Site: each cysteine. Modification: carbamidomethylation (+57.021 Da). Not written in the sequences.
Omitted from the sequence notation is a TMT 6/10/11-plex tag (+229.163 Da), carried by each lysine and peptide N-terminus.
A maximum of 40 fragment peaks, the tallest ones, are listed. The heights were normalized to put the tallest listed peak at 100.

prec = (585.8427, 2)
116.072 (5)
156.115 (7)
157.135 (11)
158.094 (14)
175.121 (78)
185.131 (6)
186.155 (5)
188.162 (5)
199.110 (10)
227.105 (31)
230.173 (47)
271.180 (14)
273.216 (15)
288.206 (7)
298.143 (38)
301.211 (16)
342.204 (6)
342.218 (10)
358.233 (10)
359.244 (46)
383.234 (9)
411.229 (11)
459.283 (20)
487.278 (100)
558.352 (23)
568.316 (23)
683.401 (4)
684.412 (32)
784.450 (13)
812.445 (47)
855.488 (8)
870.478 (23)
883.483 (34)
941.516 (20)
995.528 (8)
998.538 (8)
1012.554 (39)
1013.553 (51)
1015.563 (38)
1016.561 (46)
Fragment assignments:
487.278 → b(3)+
175.121 → y(1)+
812.445 → b(6)+
230.173 → intact tag
359.244 → y(3)+
298.143 → PEA internal
883.483 → b(7)+
684.412 → y(6)+
227.105 → PE internal
568.316 → y(5)-NH3+
870.478 → y(8)+
459.283 → a(3)+
301.211 → b(1)+
273.216 → a(1)+
158.094 → y(1)-NH3+
271.180 → y(2)-NH3+
784.450 → a(6)+
157.135 → AI-CO internal
411.229 → PEAI internal
199.110 → PE-CO internal
342.218 → y(3)-NH3+
358.233 → b(2)+
855.488 → a(7)+
288.206 → y(2)+
185.131 → AI internal
683.401 → b(5)+
Peptide: AGEVPEAIR
Assignment confidence: 0.99
Next best: -
Molecular formula: C48[13C]4H88N13[15N]O16 | Explained intensity: 71% | Protein match: Small ribosomal subunit protein uS5 (rpsE, B8G1Y3) | Protein positions: 53-61 | Neutral mass: 1169.671 Da | Residues the ladder does not order: V4-P5

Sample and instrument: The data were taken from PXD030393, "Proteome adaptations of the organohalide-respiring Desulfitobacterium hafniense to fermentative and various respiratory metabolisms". Taxon: Desulfitobacterium hafniense DCB-2. Conditions of this sample: strain: DCB-2; material: cells; extract: OFF-Gel peptide fraction; fraction: 01. Enzyme: trypsin. The peptide ions were fragmented by HCD; the mass spectrometer was Orbitrap Fusion Lumos.